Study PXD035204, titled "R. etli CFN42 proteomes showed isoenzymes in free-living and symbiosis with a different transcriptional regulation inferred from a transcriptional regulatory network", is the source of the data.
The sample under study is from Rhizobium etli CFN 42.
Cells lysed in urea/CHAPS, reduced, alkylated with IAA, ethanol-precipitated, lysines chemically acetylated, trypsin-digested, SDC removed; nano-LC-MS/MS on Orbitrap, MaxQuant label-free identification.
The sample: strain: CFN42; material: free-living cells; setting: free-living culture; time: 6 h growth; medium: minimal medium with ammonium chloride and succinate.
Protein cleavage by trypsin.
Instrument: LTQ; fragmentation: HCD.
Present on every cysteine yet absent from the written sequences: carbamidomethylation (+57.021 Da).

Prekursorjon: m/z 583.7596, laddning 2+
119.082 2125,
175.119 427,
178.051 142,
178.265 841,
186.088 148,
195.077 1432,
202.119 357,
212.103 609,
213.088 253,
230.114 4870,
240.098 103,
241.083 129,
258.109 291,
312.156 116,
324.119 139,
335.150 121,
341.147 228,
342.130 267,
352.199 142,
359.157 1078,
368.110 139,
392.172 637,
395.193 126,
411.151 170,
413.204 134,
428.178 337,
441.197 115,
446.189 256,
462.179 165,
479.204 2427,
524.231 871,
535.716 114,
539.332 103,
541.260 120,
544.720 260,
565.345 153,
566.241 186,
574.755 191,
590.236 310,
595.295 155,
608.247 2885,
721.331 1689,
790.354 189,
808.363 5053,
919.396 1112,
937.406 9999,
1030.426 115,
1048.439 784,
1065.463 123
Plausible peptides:
#1 TQESLESGCR [99%]
Modified residues: only the fixed ones
Elemental formula: C44H75N15O20S
Calculated monoisotopic mass: 1165.5034 Da
Error: +1.1 ppm
Bond coverage: 9 of 9
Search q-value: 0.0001
Organism: Rhizobium etli
Measured neutral mass: 1165.505 Da
Order taken from the database: none
Ions assigned: 175.12 (y1) | 335.15 (y2) | 392.17 (y3) | 479.20 (y4) | 608.25 (y5) | 721.33 (y6) | 808.36 (y7) | 937.41 (y8) | 1065.46 (y9) | 230.11 (b2) | 359.16 (b3) | 446.19 (b4) | 462.18 (y4-NH3) | 590.24 (y5-H2O) | 790.35 (y7-H2O) | 919.40 (y8-H2O) | 1048.44 (y9-NH3) | 524.23 (y9-H2O++) | 212.10 (b2-H2O) | 213.09 (b2-NH3) | 341.15 (b3-H2O) | 342.13 (b3-NH3) | 428.18 (b4-H2O) | 541.26 (b5-H2O) | 202.12 (a2) | 574.76 (precursor-H2O++) | 240.10 (QE-H2O internal) | 258.11 (QE internal)